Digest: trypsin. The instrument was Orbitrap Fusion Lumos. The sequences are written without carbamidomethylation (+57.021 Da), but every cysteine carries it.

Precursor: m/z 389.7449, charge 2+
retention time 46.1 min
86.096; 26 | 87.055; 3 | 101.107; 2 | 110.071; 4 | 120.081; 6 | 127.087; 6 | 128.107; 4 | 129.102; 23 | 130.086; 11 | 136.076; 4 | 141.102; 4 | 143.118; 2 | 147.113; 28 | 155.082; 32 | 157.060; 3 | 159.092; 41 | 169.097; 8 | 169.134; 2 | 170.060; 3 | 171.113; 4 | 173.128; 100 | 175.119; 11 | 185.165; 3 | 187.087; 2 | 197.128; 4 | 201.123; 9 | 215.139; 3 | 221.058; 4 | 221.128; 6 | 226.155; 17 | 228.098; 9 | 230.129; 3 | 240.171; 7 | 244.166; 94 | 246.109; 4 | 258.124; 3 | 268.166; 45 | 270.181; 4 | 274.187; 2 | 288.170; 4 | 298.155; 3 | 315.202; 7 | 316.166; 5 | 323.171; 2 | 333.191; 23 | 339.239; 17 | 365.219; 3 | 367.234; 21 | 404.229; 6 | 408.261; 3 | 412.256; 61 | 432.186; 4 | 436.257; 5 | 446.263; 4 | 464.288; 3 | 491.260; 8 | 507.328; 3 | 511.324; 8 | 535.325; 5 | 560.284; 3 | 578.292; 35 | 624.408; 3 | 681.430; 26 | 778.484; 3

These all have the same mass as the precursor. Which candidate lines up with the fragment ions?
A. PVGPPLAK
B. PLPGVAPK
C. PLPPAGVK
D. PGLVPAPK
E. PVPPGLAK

PGLVPAPK, listed as D.

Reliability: 99%
Ion assignments: 244.166: y2; 412.256: y4; 268.166: b3; 155.082: b2; 147.113: y1; 681.430: y7; 86.096: imm L/I; 129.102: y1-H2O; 367.234: b4; 226.155: y2-H2O; 339.239: a4; 130.086: y1-NH3; 511.324: y5; 169.097: int. PA; 240.171: a3; 315.202: y3; 127.087: a2; 535.325: b6; 171.113: int. GL; 197.128: int. VP; 270.181: int. GLV; 141.102: int. PA-CO; 624.408: y6; 365.219: int. VPAP; 507.328: a6; 464.288: b5; 778.484: precursor; 101.107: imm K; 143.118: int. GL-CO; 169.134: int. VP-CO